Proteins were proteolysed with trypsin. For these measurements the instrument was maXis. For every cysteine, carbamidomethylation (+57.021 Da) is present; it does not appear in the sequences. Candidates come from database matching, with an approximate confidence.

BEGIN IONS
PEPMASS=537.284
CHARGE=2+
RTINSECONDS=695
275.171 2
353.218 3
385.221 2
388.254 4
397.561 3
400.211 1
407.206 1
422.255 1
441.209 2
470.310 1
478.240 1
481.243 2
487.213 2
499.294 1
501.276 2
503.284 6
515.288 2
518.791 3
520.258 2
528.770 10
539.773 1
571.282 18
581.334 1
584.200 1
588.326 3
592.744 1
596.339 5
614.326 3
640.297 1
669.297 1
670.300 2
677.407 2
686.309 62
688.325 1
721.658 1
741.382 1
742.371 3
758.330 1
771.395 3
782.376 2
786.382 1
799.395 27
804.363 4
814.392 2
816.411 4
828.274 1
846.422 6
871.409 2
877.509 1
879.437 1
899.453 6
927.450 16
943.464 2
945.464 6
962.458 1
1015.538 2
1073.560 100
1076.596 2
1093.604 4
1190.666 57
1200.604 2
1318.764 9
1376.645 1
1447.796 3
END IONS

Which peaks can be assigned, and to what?
275.171 -> y2 +QK, 388.254 -> y3 +L, 503.284 -> y4 +D, 804.363 -> y7 +DAD, 385.221 -> b3 +LRD, 571.282 -> b5 +AD, 686.309 -> b6 +D, 799.395 -> b7 +L, 927.450 -> b8 +Q, 771.395 -> a7, 899.453 -> a8, 528.770 -> parent-NH3 2+, 1073.560 -> parent

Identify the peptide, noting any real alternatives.
LRDADDLQK
Posterior probability: 99%

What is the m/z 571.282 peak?
m/z 571.282 is assigned as b5, that is, the first 5 residues (LRDAD), charge 1+.